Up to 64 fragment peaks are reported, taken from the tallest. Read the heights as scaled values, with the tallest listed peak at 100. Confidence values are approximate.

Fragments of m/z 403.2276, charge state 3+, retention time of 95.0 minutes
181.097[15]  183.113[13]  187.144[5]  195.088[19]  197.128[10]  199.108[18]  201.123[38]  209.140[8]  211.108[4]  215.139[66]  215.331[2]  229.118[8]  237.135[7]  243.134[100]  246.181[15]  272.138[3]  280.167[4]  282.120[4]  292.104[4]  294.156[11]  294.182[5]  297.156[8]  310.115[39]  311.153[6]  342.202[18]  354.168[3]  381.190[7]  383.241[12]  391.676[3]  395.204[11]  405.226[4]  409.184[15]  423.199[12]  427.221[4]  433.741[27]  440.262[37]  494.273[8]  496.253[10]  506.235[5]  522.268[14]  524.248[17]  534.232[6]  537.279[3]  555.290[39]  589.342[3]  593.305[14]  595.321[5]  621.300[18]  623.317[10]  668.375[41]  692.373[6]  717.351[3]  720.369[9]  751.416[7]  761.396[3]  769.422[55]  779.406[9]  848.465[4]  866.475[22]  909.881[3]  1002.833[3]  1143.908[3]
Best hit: IEVPTLDGHVK
ID confidence: 0.99
Mods: none
Molecular formula: C54H90N14O17
Explained intensity: 76%
Cleavages seen: 8 of 10
Protein match: Chaperone protein DnaJ (dnaJ, Q8KCD8)
Residues: 311-321
Order taken from the database: I1-E2, V10-K11
Assignments:
181.097[15][internal-PT-18]  183.113[13][?]  187.144[5][?]  195.088[19][internal-GH]  197.128[10][internal-VP]  199.108[18][internal-PT]  201.123[38][internal-EV-28]  209.140[8][internal-HV-28]  211.108[4][internal-EV-18]  215.139[66][a(2)]  215.331[2][?]  229.118[8][internal-EV]  237.135[7][internal-HV]  243.134[100][b(2)]  246.181[15][y(2)]  272.138[3][?]  280.167[4][?]  282.120[4][?]  292.104[4][?]  294.156[11][internal-GHV]  294.182[5][?]  297.156[8][?]  310.115[39][internal-DGH]  311.153[6][?]  342.202[18][b(3)]  354.168[3][?]  381.190[7][?]  383.241[12][y(3)]  391.676[3][?]  395.204[11][?]  405.226[4][?]  409.184[15][internal-DGHV]  423.199[12][internal-LDGH]  427.221[4][internal-EVPT]  433.741[27][y(8)^2+]  440.262[37][y(4)]  494.273[8][?]  496.253[10][?]  506.235[5][?]  522.268[14][?]  524.248[17][?]  534.232[6][?]  537.279[3][y(5)-18]  555.290[39][y(5)]  589.342[3][?]  593.305[14][?]  595.321[5][?]  621.300[18][internal-PTLDGH]  623.317[10][?]  668.375[41][y(6)]  692.373[6][?]  717.351[3][?]  720.369[9][?]  751.416[7][y(7)-18]  761.396[3][?]  769.422[55][y(7)]  779.406[9][?]  848.465[4][y(8)-18]  866.475[22][y(8)]  909.881[3][?]  1002.833[3][?]  1143.908[3][?]

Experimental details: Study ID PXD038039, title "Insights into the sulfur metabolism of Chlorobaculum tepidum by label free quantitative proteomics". Sample: Chlorobaculum tepidum TLS. Sample conditions: material: whole cell lysate; time: 40 hours post incubation. The protein sample was treated with trypsin for digestion. Precursor fragmentation: HCD.